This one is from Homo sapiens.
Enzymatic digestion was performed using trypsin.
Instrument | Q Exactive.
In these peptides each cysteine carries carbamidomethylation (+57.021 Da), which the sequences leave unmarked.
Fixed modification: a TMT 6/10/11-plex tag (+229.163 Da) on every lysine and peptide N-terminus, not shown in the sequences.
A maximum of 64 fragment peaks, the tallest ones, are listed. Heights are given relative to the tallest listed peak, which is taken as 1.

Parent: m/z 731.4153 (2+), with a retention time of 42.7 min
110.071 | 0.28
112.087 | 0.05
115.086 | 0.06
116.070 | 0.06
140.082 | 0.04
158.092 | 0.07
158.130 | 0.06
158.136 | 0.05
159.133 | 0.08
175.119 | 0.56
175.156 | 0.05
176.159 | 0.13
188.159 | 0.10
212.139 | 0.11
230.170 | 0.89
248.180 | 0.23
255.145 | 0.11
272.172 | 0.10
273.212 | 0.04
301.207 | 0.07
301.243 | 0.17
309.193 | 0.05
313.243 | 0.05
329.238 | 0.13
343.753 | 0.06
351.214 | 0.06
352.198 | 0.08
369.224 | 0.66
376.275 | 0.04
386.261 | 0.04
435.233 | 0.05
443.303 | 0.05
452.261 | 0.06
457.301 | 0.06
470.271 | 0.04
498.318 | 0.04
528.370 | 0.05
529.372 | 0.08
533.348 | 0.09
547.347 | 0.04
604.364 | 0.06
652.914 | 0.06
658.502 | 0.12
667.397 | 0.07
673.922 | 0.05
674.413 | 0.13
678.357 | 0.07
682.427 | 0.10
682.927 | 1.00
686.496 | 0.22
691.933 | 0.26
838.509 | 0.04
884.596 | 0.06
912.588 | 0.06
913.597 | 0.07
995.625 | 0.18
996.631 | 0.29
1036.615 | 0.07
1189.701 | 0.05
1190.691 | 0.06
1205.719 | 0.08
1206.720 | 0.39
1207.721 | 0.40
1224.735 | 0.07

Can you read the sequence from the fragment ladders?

Precursor m/z = 731.4153, charge = 2+, neutral mass = 1460.816 Da.

Here is the y series, read from the C-terminus and starting from water plus a proton (19.018):
y1 175.119: +156.101 = R
y2 272.172: +97.053 = P
y3 369.224: +97.052 = P
From the last y ion up to MH+: 1092.60 = a stretch that the mass alone does not identify

The b series goes from the N-terminus, and its starting value is a proton (1.007):
b1 329.238: +328.231 = V with the terminal +229.16
b2 686.496: +357.258 = K(+229.16)
b4 912.588: +226.092 = perhaps E + P (order unknown)

The complement of y 369.224 lies 181.02 from b 912.588: T(+79.97)

These steps get as far as VK<226.092>T(ph)PPR, leaving the gaps open.

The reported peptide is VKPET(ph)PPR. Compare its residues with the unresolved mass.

226.092 = PE (calculated 226.095)
Peptide mass: 1460.816 Da (calculated).

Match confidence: 99%
Ion assignments: 175.12 = y1, 272.17 = y2, 369.22 = y3, 329.24 = b1, 686.50 = b2, 912.59 = b4, 158.09 = y1-NH3, 255.15 = y2-NH3, 351.21 = y3-H2O, 352.20 = y3-NH3, 452.26 = y4-H3PO4, 678.36 = y6-H3PO4, 995.63 = b5-H3PO4, 498.32 = b5-H3PO4^2+, 301.24 = a1, 658.50 = a2, 884.60 = a4, 682.43 = prec-H3PO4^2+, 112.09 = imm. R-NH3, 230.17 = tag ion